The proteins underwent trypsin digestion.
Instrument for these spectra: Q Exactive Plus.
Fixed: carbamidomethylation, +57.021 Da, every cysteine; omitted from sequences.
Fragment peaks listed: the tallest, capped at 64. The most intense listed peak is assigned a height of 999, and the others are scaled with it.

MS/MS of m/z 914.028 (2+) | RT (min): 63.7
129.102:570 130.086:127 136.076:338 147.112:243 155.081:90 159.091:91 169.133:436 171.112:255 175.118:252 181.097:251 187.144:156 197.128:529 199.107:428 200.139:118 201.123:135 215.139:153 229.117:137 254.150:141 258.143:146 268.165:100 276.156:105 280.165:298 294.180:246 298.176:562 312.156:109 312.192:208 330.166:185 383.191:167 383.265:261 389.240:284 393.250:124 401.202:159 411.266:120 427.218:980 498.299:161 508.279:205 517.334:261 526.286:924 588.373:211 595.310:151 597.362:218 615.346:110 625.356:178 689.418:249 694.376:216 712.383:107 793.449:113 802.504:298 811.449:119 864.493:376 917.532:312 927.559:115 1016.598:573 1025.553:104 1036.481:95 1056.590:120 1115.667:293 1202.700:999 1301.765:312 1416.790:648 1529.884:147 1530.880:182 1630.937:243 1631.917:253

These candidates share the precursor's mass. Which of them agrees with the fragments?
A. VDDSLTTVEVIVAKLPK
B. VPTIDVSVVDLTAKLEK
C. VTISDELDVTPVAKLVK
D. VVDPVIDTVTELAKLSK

Selected: B, VPTIDVSVVDLTAKLEK. Tally of matched b and y ions: 2 for A, 23 for B, 3 for C and 2 for D.

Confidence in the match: very strong, 99%
Fragment matches: 1202.700 (y11+); 427.218 (internal-PTID); 526.286 (b5+); 1416.790 (y13+); 1016.598 (y9+); 129.102 (y1-H2O+); 298.176 (b3+); 197.128 (b2+); 169.133 (a2+); 199.107 (internal-PT); 864.493 (y16++); 1301.765 (y12+); 917.532 (y8+); 280.165 (b3-H2O+); 802.504 (y7+); 1115.667 (y10+); 389.240 (y3+); 517.334 (y4+); 171.112 (internal-PT-CO); 181.097 (internal-PT-H2O); 689.418 (y6+); 294.180 (internal-PTI-H2O); 147.112 (y1+); 1630.937 (y15+); 597.362 (a6+); 694.376 (b7-H2O+); 588.373 (y5+); 312.192 (internal-PTI); 508.279 (b5-H2O+); 330.166 (internal-TID); 1530.880 (y14+ iso1); 625.356 (b6+); 401.202 (internal-DVSV); 187.144 (internal-TI-CO); 215.139 (internal-TI); 1529.884 (y14+); 258.143 (y2-H2O+); 229.117 (internal-ID); 201.123 (internal-ID-CO); 130.086 (y1-NH3+); 393.250 (b4-H2O+); 811.449 (b8+); 200.139 (internal-AK); 793.449 (b8-H2O+); 312.156 (internal-TID-H2O); 712.383 (b7+); 276.156 (y2+); 1025.553 (b10+)